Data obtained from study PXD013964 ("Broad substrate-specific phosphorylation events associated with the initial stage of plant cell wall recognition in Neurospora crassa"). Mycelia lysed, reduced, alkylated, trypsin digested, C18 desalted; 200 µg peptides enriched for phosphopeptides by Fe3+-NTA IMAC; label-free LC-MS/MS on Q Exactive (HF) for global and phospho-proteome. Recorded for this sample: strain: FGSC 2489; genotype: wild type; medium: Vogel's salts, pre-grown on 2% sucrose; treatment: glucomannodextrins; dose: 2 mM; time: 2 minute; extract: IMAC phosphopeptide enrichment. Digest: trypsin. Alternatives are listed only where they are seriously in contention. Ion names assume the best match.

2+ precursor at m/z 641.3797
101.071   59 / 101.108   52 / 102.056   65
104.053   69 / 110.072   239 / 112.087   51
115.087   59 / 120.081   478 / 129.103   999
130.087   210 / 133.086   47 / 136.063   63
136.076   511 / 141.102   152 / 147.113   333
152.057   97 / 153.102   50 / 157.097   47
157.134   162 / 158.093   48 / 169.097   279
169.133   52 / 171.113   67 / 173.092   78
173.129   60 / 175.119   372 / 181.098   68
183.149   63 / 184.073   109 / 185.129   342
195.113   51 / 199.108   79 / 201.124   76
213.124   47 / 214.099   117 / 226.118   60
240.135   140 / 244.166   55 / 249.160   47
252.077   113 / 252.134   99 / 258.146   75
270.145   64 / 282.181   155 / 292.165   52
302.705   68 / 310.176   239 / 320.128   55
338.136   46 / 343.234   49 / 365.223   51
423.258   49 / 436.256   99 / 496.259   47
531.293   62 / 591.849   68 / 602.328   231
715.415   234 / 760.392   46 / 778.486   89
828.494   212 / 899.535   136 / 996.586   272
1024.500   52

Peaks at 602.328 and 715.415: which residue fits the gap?
For a gap of 113.087, the match is leucine or isoleucine (L/I), with residue mass 113.084.

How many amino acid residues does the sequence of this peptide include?
Residues: 12.

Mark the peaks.
101.07 Q immonium, 102.06 E immonium, 112.09 R-NH3 immonium, 157.13 a2, 158.09 y1-NH3, 175.12 y1, 185.13 b2, 252.13 int ATP-H2O, 270.15 int ATP, 282.18 int PAL, 365.22 b4-H2O, 436.26 b5-H2O, 531.29 y4, 602.33 y5, 715.42 y6, 828.49 y7, 899.54 y8, 996.59 y9

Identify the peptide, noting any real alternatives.
IATPALLAQVER
Match confidence: 99%

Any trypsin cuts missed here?
No missed cleavages.

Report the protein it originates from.
Phosphoribosylformylglycinamidine cyclo-ligase (NCU00177, Q7RXB0), residues 242 to 253.